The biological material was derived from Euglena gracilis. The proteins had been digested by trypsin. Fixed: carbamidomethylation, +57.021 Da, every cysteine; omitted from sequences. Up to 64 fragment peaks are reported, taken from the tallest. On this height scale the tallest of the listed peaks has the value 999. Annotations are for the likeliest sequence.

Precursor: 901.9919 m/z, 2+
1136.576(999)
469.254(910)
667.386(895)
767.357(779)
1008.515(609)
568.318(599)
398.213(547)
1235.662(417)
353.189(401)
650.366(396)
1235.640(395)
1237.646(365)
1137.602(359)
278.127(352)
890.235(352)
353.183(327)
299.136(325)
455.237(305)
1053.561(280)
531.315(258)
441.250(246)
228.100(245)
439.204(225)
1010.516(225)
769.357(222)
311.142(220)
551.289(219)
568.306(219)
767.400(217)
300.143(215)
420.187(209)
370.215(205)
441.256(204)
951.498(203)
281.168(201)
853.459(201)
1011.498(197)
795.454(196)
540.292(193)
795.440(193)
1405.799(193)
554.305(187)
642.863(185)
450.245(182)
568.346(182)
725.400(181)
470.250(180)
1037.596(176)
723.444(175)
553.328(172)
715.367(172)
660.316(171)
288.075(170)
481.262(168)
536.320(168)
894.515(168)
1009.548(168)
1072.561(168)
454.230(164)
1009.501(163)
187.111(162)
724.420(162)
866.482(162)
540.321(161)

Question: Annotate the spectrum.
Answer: 450.25 [y4], 767.40 [y7], 951.50 [y9], 1008.52 [y10], 540.29 [y11 2+], 1136.58 [y12], 1235.64 [y13], 1405.80 [y15], 866.48 [y18 2+], 568.35 [b6], 724.42 [b8], 795.45 [b9], 281.17 [b3-H2O], 650.37 [b7-NH3], 1009.50 [y10 isotope]

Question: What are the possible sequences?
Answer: ALNVAVVGAGLAGM[Oxidation]ITAMK
Confidence: 90%
Other possibilities: ALNVAVVGAGLAGMITAM[Oxidation]K (10%)
The fragments leave the site open.

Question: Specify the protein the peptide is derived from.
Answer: Zeta-carotene desaturase, chloroplastic/chromoplastic (crtQ, A0A455R611), residues 170 to 188.

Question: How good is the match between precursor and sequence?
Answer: From the calculated m/z, 901.9970, an error of -5.6 ppm follows.

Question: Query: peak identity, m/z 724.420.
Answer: m/z 724.420 is labelled b8, which refers to the first 8 residues (ALNVAVVG), charge 1+.

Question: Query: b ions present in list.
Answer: b6, b8 and b9.